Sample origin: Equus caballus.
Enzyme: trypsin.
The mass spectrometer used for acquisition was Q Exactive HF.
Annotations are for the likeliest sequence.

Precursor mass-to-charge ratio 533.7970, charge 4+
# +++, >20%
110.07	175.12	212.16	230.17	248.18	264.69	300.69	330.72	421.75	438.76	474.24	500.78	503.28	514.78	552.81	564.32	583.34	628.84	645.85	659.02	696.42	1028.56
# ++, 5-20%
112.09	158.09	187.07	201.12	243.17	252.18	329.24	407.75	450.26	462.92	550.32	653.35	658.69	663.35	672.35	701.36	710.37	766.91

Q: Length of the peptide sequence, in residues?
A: 14 residues.

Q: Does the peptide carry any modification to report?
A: Yes. Mods: a TMT 6/10/11-plex tag on the N-terminus and a TMT 6/10/11-plex tag on K13.

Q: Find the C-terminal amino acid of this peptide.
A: Residue: arginine (R).

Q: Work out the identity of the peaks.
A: 175.12 is y1 +R, 330.72 is y3 2+ +QK(+229.16), 438.76 is y5 2+ +SE, 503.28 is y6 2+ +E, 552.81 is y7 2+ +V, 645.85 is y9 2+ +GE, 710.37 is y10 2+ +E, 766.91 is y11 2+ +L, 329.24 is b1 +(+229.16)-V, 243.17 is b2 2+ +R, 300.69 is b3 2+ +D, 421.75 is b5 2+ +LE, 450.26 is b6 2+ +G, 1028.56 is b7 +E, 514.78 is b7 2+, 564.32 is b8 2+ +V, 628.84 is b9 2+ +E, 672.35 is b10 2+ +S, 158.09 is y1-NH3, 701.36 is y10-H2O 2+, 583.34 is b3-NH3, 696.42 is b4-NH3, 663.35 is b10-H2O 2+, 187.07 is int. EG, 112.09 is imm(R-NH3), 230.17 is intact tag

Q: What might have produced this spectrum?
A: (+229.16)-VRDLEGEVESEQK(+229.16)R - 99%

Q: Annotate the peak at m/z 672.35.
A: The ion b10 2+ accounts for m/z 672.35: the first 10 residues (VRDLEGEVES), charge 2+.

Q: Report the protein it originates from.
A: Myosin-1 (MYH1, Q8MJV0), residues 1822 to 1835 (shared; other genes: 1).

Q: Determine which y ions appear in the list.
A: y1, y3, y5, y6, y7, y9, y10 and y11.